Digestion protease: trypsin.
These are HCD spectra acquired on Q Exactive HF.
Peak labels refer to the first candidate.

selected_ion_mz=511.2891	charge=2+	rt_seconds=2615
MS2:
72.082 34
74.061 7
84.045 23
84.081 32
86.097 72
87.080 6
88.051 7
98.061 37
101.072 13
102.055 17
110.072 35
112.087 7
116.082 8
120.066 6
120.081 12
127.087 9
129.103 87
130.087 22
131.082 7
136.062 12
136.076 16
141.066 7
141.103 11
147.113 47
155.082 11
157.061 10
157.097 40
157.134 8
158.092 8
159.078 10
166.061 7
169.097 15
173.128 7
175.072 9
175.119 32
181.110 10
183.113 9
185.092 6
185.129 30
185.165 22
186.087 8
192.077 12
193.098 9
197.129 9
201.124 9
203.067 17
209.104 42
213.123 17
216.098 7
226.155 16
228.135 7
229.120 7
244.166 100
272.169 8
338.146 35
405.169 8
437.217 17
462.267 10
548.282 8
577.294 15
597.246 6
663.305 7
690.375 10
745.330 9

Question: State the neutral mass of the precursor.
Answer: A neutral mass of 1020.564 Da follows from (m/z − 1.00728) × 2.

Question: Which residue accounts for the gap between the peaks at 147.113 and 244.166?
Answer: Spacing 97.053 -> proline (P), residue mass 97.053.

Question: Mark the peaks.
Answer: [(147.11, "y1 +K"), (244.17, "y2 +P"), (209.10, "b2 +AH"), (338.15, "b3 +E"), (437.22, "b4 +V"), (129.10, "y1-H2O"), (130.09, "y1-NH3"), (226.16, "y2-H2O"), (181.11, "a2"), (72.08, "immonium V"), (84.05, "immonium E-H2O"), (84.08, "immonium K-NH3"), (86.10, "immonium L/I"), (102.06, "immonium E"), (110.07, "immonium H")]

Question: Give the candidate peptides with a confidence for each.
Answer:
1) AHEVLLDPK: fairly high